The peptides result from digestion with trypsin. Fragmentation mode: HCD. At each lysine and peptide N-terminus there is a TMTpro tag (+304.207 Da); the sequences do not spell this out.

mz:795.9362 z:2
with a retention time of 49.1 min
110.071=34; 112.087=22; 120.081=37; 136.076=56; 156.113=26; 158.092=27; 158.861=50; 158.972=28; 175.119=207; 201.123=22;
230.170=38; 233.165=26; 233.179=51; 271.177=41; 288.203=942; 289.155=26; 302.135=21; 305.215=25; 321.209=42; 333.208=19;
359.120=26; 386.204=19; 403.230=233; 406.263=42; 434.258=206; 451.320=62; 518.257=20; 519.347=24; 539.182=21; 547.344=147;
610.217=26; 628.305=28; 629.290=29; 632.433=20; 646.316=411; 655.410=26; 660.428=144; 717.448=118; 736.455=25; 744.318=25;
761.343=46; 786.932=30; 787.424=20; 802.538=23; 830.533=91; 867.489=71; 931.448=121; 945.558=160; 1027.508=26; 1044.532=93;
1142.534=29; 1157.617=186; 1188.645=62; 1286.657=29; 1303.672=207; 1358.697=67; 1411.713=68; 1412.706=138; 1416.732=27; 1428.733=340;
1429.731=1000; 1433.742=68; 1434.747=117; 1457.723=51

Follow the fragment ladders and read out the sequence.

The precursor sits at m/z 795.9362 with charge 2+, so the neutral mass is 1589.858 Da.

y series, reading in from the C-terminus, initial value water plus a proton (19.018):
y1 175.119: +156.101 = R
y2 288.203: +113.084 = L/I
y3 403.230: +115.027 = D
y4 518.257: +115.027 = D
y5 646.316: +128.059 = Q
y6 761.343: +115.027 = D
y8 931.448: +170.105 = maybe A + V, or G + L/I; order not shown
y9 1044.532: +113.084 = L/I
y10 1157.617: +113.085 = L/I
Interval from the last y ion to the full peptide (MH+): 433.25 = E with the terminal +304.21

Here is the b series, read from the N-terminus and starting from a proton (1.007):
b1 434.258: +433.251 = E with the terminal +304.21
b2 547.344: +113.086 = L/I
b3 660.428: +113.084 = L/I
b4 717.448: +57.020 = G
b5 830.533: +113.085 = L/I
b6 945.558: +115.025 = D
b8 1188.645: +243.087 = maybe D + Q, or E + N, or G + W; order not shown
b9 1303.672: +115.027 = D
Mass difference, last b ion to MH+ minus H2O: 269.18 = maybe L/I + R; order not shown

We match the spectrum to ELLGLDQDDLR, calculated mass 1589.859 Da. The mass differences alone cannot distinguish L from I.

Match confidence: confident
Identified fragments:
288.20 → y_2
646.32 → y_5
403.23 → y_3
175.12 → y_1
1303.67 → b_9
434.26 → b_1
1157.62 → y_10
945.56 → b_6
547.34 → b_2
660.43 → b_3
931.45 → y_8
717.45 → b_4
1044.53 → y_9
830.53 → b_5
1188.65 → b_8
761.34 → y_6
406.26 → a_1
271.18 → y_2-NH3
786.93 → prec-H2O++
629.29 → y_5-NH3
628.31 → y_5-H2O
158.09 → y_1-NH3
1027.51 → y_9-NH3
359.12 → internal-DQD
305.22 → whole tag
744.32 → y_6-NH3
519.35 → a_2
802.54 → a_5
112.09 → imm(R-NH3)
518.26 → y_4
787.42 → prec-NH3++
632.43 → a_3
386.20 → y_3-NH3